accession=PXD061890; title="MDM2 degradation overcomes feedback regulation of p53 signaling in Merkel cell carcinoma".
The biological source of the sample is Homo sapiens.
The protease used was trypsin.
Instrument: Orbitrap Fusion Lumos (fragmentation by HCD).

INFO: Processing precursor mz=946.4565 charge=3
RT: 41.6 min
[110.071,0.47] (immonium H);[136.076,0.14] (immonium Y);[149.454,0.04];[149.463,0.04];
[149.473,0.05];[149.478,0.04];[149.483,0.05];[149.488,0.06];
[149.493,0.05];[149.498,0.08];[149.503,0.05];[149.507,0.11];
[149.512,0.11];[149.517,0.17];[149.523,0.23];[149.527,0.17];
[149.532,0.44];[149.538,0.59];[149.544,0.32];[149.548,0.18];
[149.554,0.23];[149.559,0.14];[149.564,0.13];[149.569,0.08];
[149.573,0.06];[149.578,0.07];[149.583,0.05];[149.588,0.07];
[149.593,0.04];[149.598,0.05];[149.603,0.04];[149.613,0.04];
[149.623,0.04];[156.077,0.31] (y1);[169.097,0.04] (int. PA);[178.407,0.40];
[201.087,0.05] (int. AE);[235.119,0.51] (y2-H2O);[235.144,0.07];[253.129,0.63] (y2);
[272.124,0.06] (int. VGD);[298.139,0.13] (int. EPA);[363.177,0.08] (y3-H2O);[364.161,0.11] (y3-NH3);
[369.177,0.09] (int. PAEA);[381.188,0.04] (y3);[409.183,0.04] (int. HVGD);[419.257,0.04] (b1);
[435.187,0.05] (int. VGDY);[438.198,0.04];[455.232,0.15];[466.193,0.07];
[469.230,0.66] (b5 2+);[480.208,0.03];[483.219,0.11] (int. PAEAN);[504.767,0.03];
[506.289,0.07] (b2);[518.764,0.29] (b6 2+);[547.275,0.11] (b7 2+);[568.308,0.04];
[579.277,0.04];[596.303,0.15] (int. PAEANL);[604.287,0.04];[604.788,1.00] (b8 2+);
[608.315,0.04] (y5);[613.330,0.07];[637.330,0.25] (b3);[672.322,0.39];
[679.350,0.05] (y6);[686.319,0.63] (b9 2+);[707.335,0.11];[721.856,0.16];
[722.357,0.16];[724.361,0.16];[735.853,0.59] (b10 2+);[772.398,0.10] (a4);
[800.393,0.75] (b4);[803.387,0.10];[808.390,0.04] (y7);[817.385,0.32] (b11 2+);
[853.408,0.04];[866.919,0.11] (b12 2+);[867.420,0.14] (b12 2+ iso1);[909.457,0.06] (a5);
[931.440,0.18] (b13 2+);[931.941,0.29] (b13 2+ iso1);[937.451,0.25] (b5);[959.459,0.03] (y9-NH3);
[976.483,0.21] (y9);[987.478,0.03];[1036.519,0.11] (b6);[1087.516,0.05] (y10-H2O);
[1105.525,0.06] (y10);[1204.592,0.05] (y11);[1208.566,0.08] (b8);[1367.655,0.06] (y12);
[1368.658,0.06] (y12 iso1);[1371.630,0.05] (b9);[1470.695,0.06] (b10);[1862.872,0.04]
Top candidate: (tmtpro)-NSMYHVGDYVYVEPAEANLQPH
Assignment confidence: very strong, 99%
Next best: none
Modified residues: a TMTpro tag on the N-terminus
Precursor error: +0.9 ppm
Share of listed intensity explained: 62%
Cleavages seen: 19 of 21
Observed mass: 2836.348 Da
Stretches of unproven order: P14-A15, N18-L19